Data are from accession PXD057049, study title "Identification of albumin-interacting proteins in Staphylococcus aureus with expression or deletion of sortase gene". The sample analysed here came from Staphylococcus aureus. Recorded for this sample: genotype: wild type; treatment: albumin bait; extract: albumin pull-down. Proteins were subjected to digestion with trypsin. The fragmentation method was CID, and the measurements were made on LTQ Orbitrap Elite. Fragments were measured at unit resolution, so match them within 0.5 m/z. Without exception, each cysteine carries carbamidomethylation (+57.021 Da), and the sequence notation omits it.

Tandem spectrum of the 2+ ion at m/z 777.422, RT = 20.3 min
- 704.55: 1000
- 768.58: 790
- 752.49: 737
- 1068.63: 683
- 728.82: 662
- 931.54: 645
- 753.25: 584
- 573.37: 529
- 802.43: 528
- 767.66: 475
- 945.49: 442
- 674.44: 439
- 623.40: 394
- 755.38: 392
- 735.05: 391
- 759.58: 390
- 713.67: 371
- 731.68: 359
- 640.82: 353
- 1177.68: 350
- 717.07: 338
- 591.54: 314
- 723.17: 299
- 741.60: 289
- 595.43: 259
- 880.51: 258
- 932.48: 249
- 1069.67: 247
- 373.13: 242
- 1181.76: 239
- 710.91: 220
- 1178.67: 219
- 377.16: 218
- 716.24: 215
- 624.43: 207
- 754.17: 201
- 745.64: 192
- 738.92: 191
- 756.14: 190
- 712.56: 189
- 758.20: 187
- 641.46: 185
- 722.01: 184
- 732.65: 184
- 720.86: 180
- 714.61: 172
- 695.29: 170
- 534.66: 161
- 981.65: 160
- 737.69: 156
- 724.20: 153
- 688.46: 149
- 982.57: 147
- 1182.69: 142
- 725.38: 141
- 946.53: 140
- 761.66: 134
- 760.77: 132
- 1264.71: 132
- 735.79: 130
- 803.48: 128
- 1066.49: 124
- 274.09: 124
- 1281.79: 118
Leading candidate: LCVLHEKTPVSE[+14.0157]K (prob. 0.90)
PTMs: methylation on E12 | Chemical formula: C68H116N18O21S | Theoretical neutral mass: 1552.8283 Da | Explained intensity: 52% | Bond coverage: 11 of 12 | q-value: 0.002 | From protein: Albumin (ALB, P02769) | Order taken from the database: P9-V10
Ions assigned:
- 704.55: 1000 b12^2
- 768.58: 790 precursor-H2O^2
- 752.49: 737 b6
- 1068.63: 683 y9
- 728.82: 662 ?
- 931.54: 645 y8
- 753.25: 584 ?
- 573.37: 529 y5
- 802.43: 528 y7
- 767.66: 475 ?
- 945.49: 442 ?
- 674.44: 439 y6
- 623.40: 394 b5
- 755.38: 392 ?
- 735.05: 391 ?
- 759.58: 390 ?
- 713.67: 371 ?
- 731.68: 359 ?
- 640.82: 353 y11^2
- 1177.68: 350 b10
- 717.07: 338 ?
- 591.54: 314 y10^2
- 723.17: 299 ?
- 741.60: 289 ?
- 595.43: 259 a5
- 880.51: 258 b7
- 932.48: 249 y8 13C
- 1069.67: 247 y9 13C
- 373.13: 242 b3
- 1181.76: 239 y10
- 710.91: 220 ?
- 1178.67: 219 b10 13C
- 377.16: 218 y3
- 716.24: 215 ?
- 624.43: 207 b5 13C
- 754.17: 201 ?
- 745.64: 192 ?
- 738.92: 191 ?
- 756.14: 190 ?
- 712.56: 189 ?
- 758.20: 187 ?
- 641.46: 185 ?
- 722.01: 184 ?
- 732.65: 184 ?
- 720.86: 180 y12^2
- 714.61: 172 ?
- 695.29: 170 ?
- 534.66: 161 ?
- 981.65: 160 b8
- 737.69: 156 ?
- 724.20: 153 ?
- 688.46: 149 ?
- 982.57: 147 ?
- 1182.69: 142 y10 13C
- 725.38: 141 ?
- 946.53: 140 ?
- 761.66: 134 ?
- 760.77: 132 ?
- 1264.71: 132 b11
- 735.79: 130 ?
- 803.48: 128 y7 13C
- 1066.49: 124 ?
- 274.09: 124 b2
- 1281.79: 118 ?